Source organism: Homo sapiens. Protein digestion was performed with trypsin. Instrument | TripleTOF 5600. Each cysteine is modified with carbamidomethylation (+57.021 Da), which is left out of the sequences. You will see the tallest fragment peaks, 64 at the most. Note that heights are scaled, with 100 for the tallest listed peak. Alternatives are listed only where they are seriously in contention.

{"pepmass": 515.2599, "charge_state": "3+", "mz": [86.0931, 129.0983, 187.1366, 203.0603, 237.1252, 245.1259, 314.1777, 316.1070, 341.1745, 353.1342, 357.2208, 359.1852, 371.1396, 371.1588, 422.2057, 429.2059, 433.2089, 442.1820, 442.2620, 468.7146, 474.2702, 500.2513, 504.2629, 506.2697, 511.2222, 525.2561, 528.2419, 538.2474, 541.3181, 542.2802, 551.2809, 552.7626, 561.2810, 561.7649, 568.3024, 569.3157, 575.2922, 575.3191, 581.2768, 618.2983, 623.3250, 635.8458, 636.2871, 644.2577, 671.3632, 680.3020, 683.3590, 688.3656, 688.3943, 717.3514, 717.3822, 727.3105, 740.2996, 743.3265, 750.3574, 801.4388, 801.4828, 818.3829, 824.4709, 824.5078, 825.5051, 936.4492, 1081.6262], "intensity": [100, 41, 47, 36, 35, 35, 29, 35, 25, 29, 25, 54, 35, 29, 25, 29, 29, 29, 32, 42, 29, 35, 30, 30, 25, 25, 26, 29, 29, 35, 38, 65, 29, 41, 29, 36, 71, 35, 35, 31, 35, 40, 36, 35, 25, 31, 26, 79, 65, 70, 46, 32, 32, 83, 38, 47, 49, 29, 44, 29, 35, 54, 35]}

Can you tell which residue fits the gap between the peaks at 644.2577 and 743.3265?
gap=99.0688; residue=valine (V); residue mass=99.0684

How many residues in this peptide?
Peptide length = 15 residues.

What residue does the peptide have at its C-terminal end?
Lysine, written K.

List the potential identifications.
SDAPTGDVLLDEALK - 0.99

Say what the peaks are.
371.1588 is b4 | 442.2620 is y4-H2O | 511.2222 is b6-H2O | 575.2922 is y5 | 635.8458 is y12++ | 644.2577 is b7 | 671.3632 is y13++ | 688.3943 is y6 | 743.3265 is b8 | 801.4828 is y7